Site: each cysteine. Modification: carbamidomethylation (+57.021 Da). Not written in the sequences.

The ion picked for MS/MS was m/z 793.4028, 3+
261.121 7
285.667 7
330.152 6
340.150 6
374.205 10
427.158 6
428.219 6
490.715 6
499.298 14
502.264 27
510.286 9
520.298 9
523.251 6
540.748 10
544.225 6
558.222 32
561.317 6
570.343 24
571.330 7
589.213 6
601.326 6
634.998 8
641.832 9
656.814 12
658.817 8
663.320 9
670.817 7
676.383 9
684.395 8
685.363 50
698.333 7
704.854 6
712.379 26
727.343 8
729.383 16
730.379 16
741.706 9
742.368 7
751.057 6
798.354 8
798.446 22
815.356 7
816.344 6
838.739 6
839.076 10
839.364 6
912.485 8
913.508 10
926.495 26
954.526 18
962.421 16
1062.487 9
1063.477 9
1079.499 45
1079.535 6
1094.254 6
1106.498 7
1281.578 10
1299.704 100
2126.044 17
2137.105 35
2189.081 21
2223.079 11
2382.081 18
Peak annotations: internal-PYI 374.205, y4 499.298, internal-PYIQ 502.264, y9^2+ 520.298, y6 685.363, internal-PYIQID 730.379, y7 798.446, b8-H2O 815.356, b8-NH3 816.344, b9-H2O 962.421, b10 1079.499, y11 1299.704
ID: NLNDTTSSFVPYIQIDAPINR, fairly high
PTMs: none; Elemental formula: C105H164N28O35; Precursor mass error: -2.0 ppm; Share of listed intensity explained: 37%; Backbone bonds with an ion: 5 of 20; Observed mass: 2377.187 Da; Residues the ladder does not order: N1-V10, P11-Y12, I13-Q14, D16-A17, P18-R21

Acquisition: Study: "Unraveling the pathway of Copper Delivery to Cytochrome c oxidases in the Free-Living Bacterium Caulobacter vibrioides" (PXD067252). The sample was prepared from Caulobacter vibrioides NA1000. Recorded for this sample: strain: NA1000; material: whole cells. For digestion, trypsin was used. Recorded on timsTOF Pro.